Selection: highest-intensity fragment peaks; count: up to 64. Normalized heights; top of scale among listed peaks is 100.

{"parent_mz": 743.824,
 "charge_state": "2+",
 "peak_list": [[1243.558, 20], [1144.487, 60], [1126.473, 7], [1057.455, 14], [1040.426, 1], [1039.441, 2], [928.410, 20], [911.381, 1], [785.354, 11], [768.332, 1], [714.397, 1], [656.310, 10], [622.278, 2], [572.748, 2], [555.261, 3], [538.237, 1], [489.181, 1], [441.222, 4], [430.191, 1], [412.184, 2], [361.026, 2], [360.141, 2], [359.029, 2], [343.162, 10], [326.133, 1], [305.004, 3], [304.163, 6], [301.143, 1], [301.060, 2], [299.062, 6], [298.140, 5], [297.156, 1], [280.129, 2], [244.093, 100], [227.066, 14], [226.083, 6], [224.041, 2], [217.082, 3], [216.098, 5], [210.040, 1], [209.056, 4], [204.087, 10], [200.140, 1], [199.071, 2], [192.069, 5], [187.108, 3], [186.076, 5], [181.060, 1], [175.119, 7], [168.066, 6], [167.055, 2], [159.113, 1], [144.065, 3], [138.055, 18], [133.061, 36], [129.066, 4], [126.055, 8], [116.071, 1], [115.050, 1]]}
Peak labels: 175.12 y1 +R, 304.16 y2 +E, 441.22 y3 +H, 555.26 y4 +N, 656.31 y5 +T, 785.35 y6 +E, 928.41 y7 +E[Methyl], 1057.46 y8 +E, 1144.49 y9 +S, 572.75 y9++, 1243.56 y10 +V, 622.28 y10++, 244.09 b2 +DQ, 343.16 b3 +V, 430.19 b4 +S, 538.24 y4-NH3, 768.33 y6-NH3, 911.38 y7-NH3, 1039.44 y8-H2O, 1040.43 y8-NH3, 1126.47 y9-H2O, 226.08 b2-H2O, 227.07 b2-NH3, 326.13 b3-NH3, 412.18 b4-H2O, 216.10 a2, 159.11 int VS-CO, 187.11 int VS, 199.07 int SE-H2O, 217.08 int SE, 360.14 int SEE[Methyl], 489.18 int SEE[Methyl]E
First choice: DQVSEE[Methyl]ETNHER (highly likely, 90%)
Modifications: methylation on E6; Calculated monoisotopic mass: 1485.6332 Da; Matched intensity: 71%; Bond coverage: 10 of 11; Organism: Bacillus subtilis

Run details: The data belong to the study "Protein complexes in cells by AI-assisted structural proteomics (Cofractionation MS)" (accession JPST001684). Taxonomy: Bacillus subtilis subsp. subtilis str. 168. Conditions of this sample: strain: 168. Digestion was done with trypsin. MS/MS acquired on Q Exactive.